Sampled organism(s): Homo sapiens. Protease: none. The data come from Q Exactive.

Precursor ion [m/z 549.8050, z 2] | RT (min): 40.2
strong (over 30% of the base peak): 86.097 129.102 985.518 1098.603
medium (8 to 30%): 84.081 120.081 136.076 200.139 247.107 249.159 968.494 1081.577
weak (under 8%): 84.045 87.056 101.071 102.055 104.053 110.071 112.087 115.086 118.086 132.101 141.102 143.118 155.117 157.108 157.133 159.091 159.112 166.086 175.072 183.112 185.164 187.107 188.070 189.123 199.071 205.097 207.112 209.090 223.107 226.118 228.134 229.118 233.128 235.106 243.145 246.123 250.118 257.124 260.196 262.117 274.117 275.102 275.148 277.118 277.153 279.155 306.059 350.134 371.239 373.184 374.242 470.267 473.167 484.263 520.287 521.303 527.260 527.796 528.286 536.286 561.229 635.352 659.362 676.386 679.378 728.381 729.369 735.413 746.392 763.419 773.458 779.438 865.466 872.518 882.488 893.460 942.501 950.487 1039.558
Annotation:
132.101 y_1
189.123 y_2
779.438 y_7
942.501 y_8
520.287 b_4
676.386 b_5
763.419 b_6
484.263 b_8++
659.362 b_5-NH3
746.392 b_6-NH3
893.460 b_7-NH3
950.487 b_8-NH3
1098.603 parent
86.097 imm(L/I)
112.087 imm(R-NH3)
120.081 imm(F)
136.076 imm(Y)
Proposed peptide: RYTVRSFGI 99%
Mods: none
Molecular formula: C50H79N15O13
Precursor error: -2.5 ppm
Bonds covered: 7 of 8
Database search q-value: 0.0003
Organism: Homo sapiens